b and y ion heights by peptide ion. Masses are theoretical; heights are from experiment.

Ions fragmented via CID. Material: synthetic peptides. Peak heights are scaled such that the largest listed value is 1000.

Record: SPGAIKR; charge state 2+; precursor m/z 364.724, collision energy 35
BEGIN PEAKS
1) (175.119; 1000) (y1)
2) (185.092; 235) (b2)
3) (242.114; 16) (b3)
4) (244.171; 18) (y4(2+))
5) (277.668; 8) (b6(2+))
6) (303.214; 325) (y2)
7) (313.151; 41) (b4)
8) (321.208; 12) (y6(2+))
9) (426.235; 123) (b5)
10) (487.335; 45) (y4)
11) (544.357; 10) (y5)
12) (554.330; 108) (b6)
13) (641.409; 1) (y6)
END PEAKS

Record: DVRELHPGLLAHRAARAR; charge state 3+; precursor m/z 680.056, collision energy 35
BEGIN PEAKS
1) (215.103; 47) (b2)
2) (237.151; 3) (y4(2+))
3) (246.156; 54) (y2)
4) (307.169; 26) (b5(2+))
5) (350.720; 30) (y6(2+))
6) (371.204; 164) (b3)
7) (375.698; 65) (b6(2+))
8) (402.257; 62) (y3)
9) (424.225; 47) (b7(2+))
10) (452.735; 155) (b8(2+))
11) (454.768; 96) (y8(2+))
12) (473.294; 64) (y4)
13) (500.246; 190) (b4)
14) (509.277; 177) (b9(2+))
15) (511.310; 49) (y9(2+))
16) (544.331; 269) (y5)
17) (565.819; 478) (b10(2+))
18) (567.852; 112) (y10(2+))
19) (596.363; 178) (y11(2+))
20) (601.338; 387) (b11(2+))
21) (613.330; 333) (b5)
22) (644.889; 706) (y12(2+))
23) (700.432; 45) (y6)
24) (713.419; 474) (y13(2+))
25) (747.918; 370) (b13(2+))
26) (750.389; 400) (b6)
27) (769.961; 764) (y14(2+))
28) (783.437; 271) (b14(2+))
29) (818.955; 209) (b15(2+))
30) (834.482; 882) (y15(2+))
31) (837.491; 62) (y7)
32) (847.442; 128) (b7)
33) (897.006; 238) (b16(2+))
34) (904.464; 163) (b8)
35) (908.529; 69) (y8)
36) (912.532; 1000) (y16(2+))
37) (932.524; 613) (b17(2+))
38) (962.067; 26) (y17(2+))
39) (1017.548; 34) (b9)
40) (1021.613; 15) (y9)
41) (1130.632; 33) (b10)
42) (1134.697; 7) (y10)
43) (1191.718; 8) (y11)
44) (1201.669; 76) (b11)
45) (1288.771; 4) (y12)
46) (1338.728; 12) (b12)
47) (1494.829; 1) (b13)
48) (1565.866; 2) (b14)
END PEAKS

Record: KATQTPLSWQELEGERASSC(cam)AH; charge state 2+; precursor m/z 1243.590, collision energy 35
BEGIN PEAKS
1) (387.145; 9) (y3)
2) (429.246; 10) (b4)
3) (474.177; 37) (y4)
4) (530.293; 62) (b5)
5) (561.209; 44) (y5)
6) (627.346; 6) (b6)
7) (632.246; 68) (y6)
8) (673.294; 6) (y12(2+))
9) (692.367; 2) (b12(2+))
10) (737.323; 10) (y13(2+))
11) (740.430; 92) (b7)
12) (785.399; 2) (b14(2+))
13) (788.347; 252) (y7)
14) (827.462; 77) (b8)
15) (830.363; 18) (y14(2+))
16) (849.920; 11) (b15(2+))
17) (873.879; 36) (y15(2+))
18) (917.389; 57) (y8)
19) (927.971; 17) (b16(2+))
20) (930.421; 9) (y16(2+))
21) (963.489; 9) (b17(2+))
22) (974.411; 796) (y9)
23) (978.947; 235) (y17(2+))
24) (1013.541; 109) (b9)
25) (1029.471; 118) (y18(2+))
26) (1050.521; 22) (b19(2+))
27) (1093.500; 54) (y19(2+))
28) (1103.453; 281) (y10)
29) (1130.537; 143) (b20(2+))
30) (1141.600; 104) (b10)
31) (1144.024; 572) (y20(2+))
32) (1166.055; 1000) (b21(2+))
33) (1179.543; 612) (y21(2+))
34) (1216.537; 416) (y11)
35) (1270.643; 133) (b11)
36) (1345.580; 262) (y12)
37) (1383.727; 89) (b12)
38) (1473.639; 240) (y13)
39) (1512.769; 336) (b13)
40) (1569.791; 28) (b14)
41) (1659.718; 308) (y14)
42) (1698.833; 125) (b15)
43) (1746.750; 353) (y15)
44) (1854.934; 51) (b16)
45) (1859.834; 39) (y16)
46) (1925.972; 35) (b17)
47) (1956.887; 885) (y17)
END PEAKS

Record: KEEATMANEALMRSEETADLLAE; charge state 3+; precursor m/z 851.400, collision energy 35
BEGIN PEAKS
1) (258.145; 2) (b2)
2) (280.140; 3) (b5(2+))
3) (332.182; 36) (y3)
4) (381.179; 7) (b7(2+))
5) (387.187; 5) (b3)
6) (445.266; 28) (y4)
7) (458.225; 10) (b4)
8) (538.240; 9) (b10(2+))
9) (559.272; 11) (b5)
10) (560.293; 26) (y5)
11) (617.302; 7) (y11(2+))
12) (631.330; 30) (y6)
13) (660.302; 20) (b12(2+))
14) (690.313; 17) (b6)
15) (732.377; 42) (y7)
16) (738.353; 90) (b13(2+))
17) (739.364; 16) (y13(2+))
18) (761.350; 11) (b7)
19) (774.882; 21) (y14(2+))
20) (781.869; 11) (b14(2+))
21) (839.404; 27) (y15(2+))
22) (896.425; 5) (y16(2+))
23) (910.911; 141) (b16(2+))
24) (961.435; 95) (b17(2+))
25) (996.954; 209) (b18(2+))
26) (997.464; 209) (y18(2+))
27) (1004.435; 2) (b9)
28) (1047.988; 41) (y19(2+))
29) (1054.467; 529) (b19(2+))
30) (1075.472; 15) (b10)
31) (1077.495; 17) (y10)
32) (1083.506; 10) (y20(2+))
33) (1111.009; 939) (b20(2+))
34) (1167.551; 1000) (b21(2+))
35) (1188.557; 3) (b11)
36) (1203.070; 194) (b22(2+))
37) (1212.549; 29) (y22(2+))
38) (1233.596; 10) (y11)
39) (1364.636; 2) (y12)
END PEAKS

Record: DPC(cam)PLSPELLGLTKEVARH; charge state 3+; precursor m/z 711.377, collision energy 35
BEGIN PEAKS
1) (213.087; 4) (b2)
2) (306.167; 1) (y5(2+))
3) (312.178; 4) (y2)
4) (370.214; 6) (y6(2+))
5) (373.118; 90) (b3)
6) (383.215; 6) (y3)
7) (420.738; 6) (y7(2+))
8) (470.170; 11) (b4)
9) (477.280; 7) (y8(2+))
10) (482.283; 10) (y4)
11) (562.333; 17) (y10(2+))
12) (583.254; 27) (b5)
13) (611.326; 21) (y5)
14) (618.875; 18) (y11(2+))
15) (670.286; 63) (b6)
16) (683.396; 371) (y12(2+))
17) (731.922; 140) (y13(2+))
18) (739.421; 11) (y6)
19) (761.403; 10) (b14(2+))
20) (767.339; 12) (b7)
21) (775.438; 138) (y14(2+))
22) (825.924; 23) (b15(2+))
23) (831.981; 70) (y15(2+))
24) (840.469; 23) (y7)
25) (875.458; 15) (b16(2+))
26) (880.507; 1000) (y16(2+))
27) (896.382; 8) (b8)
28) (910.977; 12) (b17(2+))
29) (953.553; 11) (y8)
30) (960.522; 126) (y17(2+))
31) (989.027; 37) (b18(2+))
32) (1009.466; 6) (b9)
33) (1010.574; 11) (y9)
34) (1122.550; 2) (b10)
35) (1123.658; 4) (y10)
36) (1179.571; 4) (b11)
37) (1236.742; 1) (y11)
38) (1292.656; 3) (b12)
39) (1365.785; 1) (y12)
40) (1549.870; 1) (y14)
END PEAKS

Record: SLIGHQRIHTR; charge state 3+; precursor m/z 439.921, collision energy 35
BEGIN PEAKS
1) (175.119; 6) (y1)
2) (201.123; 82) (b2)
3) (207.116; 1) (y3(2+))
4) (263.658; 2) (y4(2+))
5) (276.167; 3) (y2)
6) (314.207; 12) (b3)
7) (341.709; 14) (y5(2+))
8) (371.229; 5) (b4)
9) (396.727; 32) (b7(2+))
10) (405.738; 58) (y6(2+))
11) (413.226; 10) (y3)
12) (453.269; 4) (b8(2+))
13) (474.268; 59) (y7(2+))
14) (502.778; 574) (y8(2+))
15) (508.288; 12) (b5)
16) (521.799; 5) (b9(2+))
17) (526.310; 6) (y4)
18) (559.320; 1000) (y9(2+))
19) (572.323; 20) (b10(2+))
20) (615.863; 11) (y10(2+))
21) (636.346; 2) (b6)
22) (682.411; 1) (y5)
23) (792.448; 1) (b7)
24) (810.469; 1) (y6)
25) (905.532; 1) (b8)
26) (947.528; 1) (y7)
27) (1042.590; 1) (b9)
END PEAKS

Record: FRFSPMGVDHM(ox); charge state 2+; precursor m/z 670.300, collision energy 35
BEGIN PEAKS
1) (303.112; 209) (y2)
2) (304.177; 85) (b2)
3) (318.169; 5) (b5(2+))
4) (353.138; 8) (y6(2+))
5) (418.139; 170) (y3)
6) (445.181; 11) (y8(2+))
7) (451.245; 43) (b3)
8) (461.734; 30) (b8(2+))
9) (517.208; 50) (y4)
10) (519.247; 35) (b9(2+))
11) (538.277; 261) (b4)
12) (574.229; 595) (y5)
13) (587.777; 1000) (b10(2+))
14) (596.766; 236) (y10(2+))
15) (635.330; 26) (b5)
16) (705.269; 37) (y6)
17) (766.370; 196) (b6)
18) (802.322; 172) (y7)
19) (823.392; 77) (b7)
20) (889.354; 51) (y8)
21) (922.460; 500) (b8)
22) (1036.423; 82) (y9)
23) (1037.487; 771) (b9)
24) (1174.546; 137) (b10)
25) (1192.524; 12) (y10)
END PEAKS

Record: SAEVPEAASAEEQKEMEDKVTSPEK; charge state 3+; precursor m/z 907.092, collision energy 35
BEGIN PEAKS
1) (276.155; 1) (y2)
2) (288.119; 33) (b3)
3) (373.208; 6) (y3)
4) (387.187; 37) (b4)
5) (452.243; 6) (y8(2+))
6) (460.240; 5) (y4)
7) (484.240; 7) (b5)
8) (561.288; 7) (y5)
9) (582.284; 11) (y10(2+))
10) (613.283; 6) (b6)
11) (660.356; 5) (y6)
12) (684.320; 8) (b7)
13) (710.853; 4) (y12(2+))
14) (714.336; 4) (b14(2+))
15) (755.357; 7) (b8)
16) (774.882; 11) (y13(2+))
17) (778.857; 261) (b15(2+))
18) (788.451; 24) (y7)
19) (839.404; 8) (y14(2+))
20) (842.389; 17) (b9)
21) (844.378; 16) (b16(2+))
22) (913.426; 1) (b10)
23) (939.443; 11) (y16(2+))
24) (966.412; 4) (b18(2+))
25) (982.959; 46) (y17(2+))
26) (1018.478; 37) (y18(2+))
27) (1030.460; 5) (b19(2+))
28) (1032.521; 4) (y9)
29) (1042.469; 8) (b11)
30) (1053.997; 19) (y19(2+))
31) (1118.518; 16) (y20(2+))
32) (1130.518; 7) (b21(2+))
33) (1163.561; 1) (y10)
34) (1167.044; 1000) (y21(2+))
35) (1171.511; 6) (b12)
36) (1174.034; 2) (b22(2+))
37) (1216.578; 59) (y22(2+))
38) (1222.560; 5) (b23(2+))
39) (1281.100; 45) (y23(2+))
40) (1287.082; 9) (b24(2+))
41) (1292.604; 3) (y11)
42) (1299.570; 4) (b13)
43) (1316.618; 3) (y24(2+))
44) (1420.699; 1) (y12)
45) (1427.665; 1) (b14)
46) (1548.757; 1) (y13)
END PEAKS

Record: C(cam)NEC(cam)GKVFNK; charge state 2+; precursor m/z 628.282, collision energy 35
BEGIN PEAKS
1) (261.156; 429) (y2)
2) (275.081; 352) (b2)
3) (318.197; 5) (y5(2+))
4) (375.139; 7) (b6(2+))
5) (404.123; 627) (b3)
6) (408.224; 1000) (y3)
7) (424.673; 9) (b7(2+))
8) (426.723; 92) (y7(2+))
9) (491.245; 96) (y8(2+))
10) (498.207; 93) (b8(2+))
11) (507.293; 857) (y4)
12) (548.266; 245) (y9(2+))
13) (555.229; 179) (b9(2+))
14) (564.154; 346) (b4)
15) (621.176; 167) (b5)
16) (635.388; 64) (y5)
17) (692.409; 551) (y6)
18) (749.271; 305) (b6)
19) (848.339; 837) (b7)
20) (852.440; 994) (y7)
21) (981.482; 585) (y8)
22) (995.407; 772) (b8)
23) (1095.525; 50) (y9)
24) (1109.450; 472) (b9)
END PEAKS

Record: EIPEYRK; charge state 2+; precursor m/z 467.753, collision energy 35
BEGIN PEAKS
1) (147.113; 3) (y1)
2) (243.134; 101) (b2)
3) (298.164; 5) (y4(2+))
4) (303.214; 11) (y2)
5) (340.187; 3) (b3)
6) (346.690; 1000) (y5(2+))
7) (394.701; 5) (b6(2+))
8) (403.232; 127) (y6(2+))
9) (595.320; 17) (y4)
10) (632.293; 3) (b5)
11) (692.373; 654) (y5)
12) (788.394; 15) (b6)
13) (805.457; 1) (y6)
END PEAKS